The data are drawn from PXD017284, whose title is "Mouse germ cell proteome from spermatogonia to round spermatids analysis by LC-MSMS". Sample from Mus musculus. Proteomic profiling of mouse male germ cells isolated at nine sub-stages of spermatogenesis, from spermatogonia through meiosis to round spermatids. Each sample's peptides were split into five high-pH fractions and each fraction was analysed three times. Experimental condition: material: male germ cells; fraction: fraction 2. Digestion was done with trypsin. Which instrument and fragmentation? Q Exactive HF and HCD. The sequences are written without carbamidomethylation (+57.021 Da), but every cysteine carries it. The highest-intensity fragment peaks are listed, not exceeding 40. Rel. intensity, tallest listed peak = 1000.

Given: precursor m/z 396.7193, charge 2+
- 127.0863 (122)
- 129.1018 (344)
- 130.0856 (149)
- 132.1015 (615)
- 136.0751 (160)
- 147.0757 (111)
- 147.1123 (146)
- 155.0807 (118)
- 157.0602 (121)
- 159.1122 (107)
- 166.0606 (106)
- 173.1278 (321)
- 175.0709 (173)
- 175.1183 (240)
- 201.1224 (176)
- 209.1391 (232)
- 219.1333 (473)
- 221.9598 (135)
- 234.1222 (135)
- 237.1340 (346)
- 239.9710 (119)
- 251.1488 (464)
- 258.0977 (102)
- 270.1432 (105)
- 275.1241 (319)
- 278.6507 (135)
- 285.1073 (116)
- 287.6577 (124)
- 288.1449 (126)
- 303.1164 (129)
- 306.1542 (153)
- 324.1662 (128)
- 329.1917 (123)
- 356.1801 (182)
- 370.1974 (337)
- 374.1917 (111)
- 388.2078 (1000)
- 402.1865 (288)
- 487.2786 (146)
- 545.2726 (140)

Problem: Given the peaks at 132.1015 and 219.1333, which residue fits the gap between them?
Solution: Gap 87.0318: serine (S), residue mass 87.0320.

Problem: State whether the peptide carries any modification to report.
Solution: Modifications to report: none.

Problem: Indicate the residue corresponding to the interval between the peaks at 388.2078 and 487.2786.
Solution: Observed difference: 99.0708. Matching residue: valine (V). Residue mass: 99.0684.

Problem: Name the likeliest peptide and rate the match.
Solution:
1. LHHVSSL (95%)

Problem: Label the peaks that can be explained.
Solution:
y1: 132.1015
y2: 219.1333
b2: 251.1488
b3: 388.2078
b4: 487.2786
b5^2: 287.6577
y2-H2O: 201.1224
b3-H2O: 370.1974
b5-H2O^2: 278.6507
HVS-H2O internal: 306.1542
HVS internal: 324.1662
HHV internal: 374.1917